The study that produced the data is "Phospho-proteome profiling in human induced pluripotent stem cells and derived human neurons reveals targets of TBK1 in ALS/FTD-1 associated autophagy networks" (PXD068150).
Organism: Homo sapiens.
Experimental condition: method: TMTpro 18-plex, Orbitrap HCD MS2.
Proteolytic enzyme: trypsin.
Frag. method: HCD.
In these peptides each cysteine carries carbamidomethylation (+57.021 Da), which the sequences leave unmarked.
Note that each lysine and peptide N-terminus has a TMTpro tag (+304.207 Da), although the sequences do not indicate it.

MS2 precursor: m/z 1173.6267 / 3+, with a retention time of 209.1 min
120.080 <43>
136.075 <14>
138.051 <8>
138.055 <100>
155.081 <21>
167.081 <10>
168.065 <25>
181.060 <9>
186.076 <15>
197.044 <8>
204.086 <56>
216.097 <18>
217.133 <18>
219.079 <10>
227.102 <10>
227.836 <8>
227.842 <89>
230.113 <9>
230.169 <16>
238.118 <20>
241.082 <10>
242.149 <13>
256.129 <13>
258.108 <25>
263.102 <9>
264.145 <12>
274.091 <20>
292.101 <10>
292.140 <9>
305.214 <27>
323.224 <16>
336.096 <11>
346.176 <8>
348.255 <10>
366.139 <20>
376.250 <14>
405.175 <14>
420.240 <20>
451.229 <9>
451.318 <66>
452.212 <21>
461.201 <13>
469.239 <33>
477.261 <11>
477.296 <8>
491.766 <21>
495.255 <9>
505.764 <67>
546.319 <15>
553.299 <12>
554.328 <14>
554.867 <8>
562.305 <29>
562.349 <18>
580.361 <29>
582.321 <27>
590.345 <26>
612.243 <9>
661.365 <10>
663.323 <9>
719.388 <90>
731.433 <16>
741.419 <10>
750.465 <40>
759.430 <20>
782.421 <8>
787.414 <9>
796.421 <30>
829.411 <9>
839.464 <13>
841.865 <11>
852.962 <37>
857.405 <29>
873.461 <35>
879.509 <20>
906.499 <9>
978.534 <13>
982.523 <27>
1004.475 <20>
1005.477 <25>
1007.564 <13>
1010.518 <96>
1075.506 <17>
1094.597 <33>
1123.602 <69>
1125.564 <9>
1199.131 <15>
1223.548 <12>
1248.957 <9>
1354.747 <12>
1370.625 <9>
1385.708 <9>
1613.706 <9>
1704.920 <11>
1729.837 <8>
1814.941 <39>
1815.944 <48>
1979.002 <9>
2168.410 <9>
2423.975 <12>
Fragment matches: 120.080 (immonium F); 238.118 (int. PGT-H2O); 256.129 (int. PGT); 292.140 (int. PGH); 305.214 (intact tag); 346.176 (int. PFT); 420.240 (b1); 451.318 (y1); 461.201 (int. PFTD); 469.239 (int. PGTVN); 477.261 (b2); 505.764 (b7^2); 553.299 (b8-H2O^2); 562.305 (b8^2); 562.349 (a3); 580.361 (y2); 582.321 (int. PGTVNI); 590.345 (b3); 719.388 (b4); 750.465 (y4); 787.414 (b13-H2O^2); 796.421 (b13^2); 852.962 (b14^2); 873.461 (b6); 879.509 (y5); 982.523 (a7); 1007.564 (y6); 1010.518 (b7); 1094.597 (y7); 1123.602 (b8); 1354.747 (y9); 1704.920 (b14); 1814.941 (y13); 1815.944 (y13 iso1)
Hits:
#1 DGIEPGHIPGTVNIPFTDFLSQEGLEK (almost certain, 99%)
Chemical formula: C147[13C]14H250N34[15N]4O49
Monoisotopic mass: 3517.8590 Da
Precursor error: -0.2 ppm
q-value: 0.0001
Order not fixed by the main ion series: P5-G6, P9-N13, P15-D18, F19-L20, G24-L25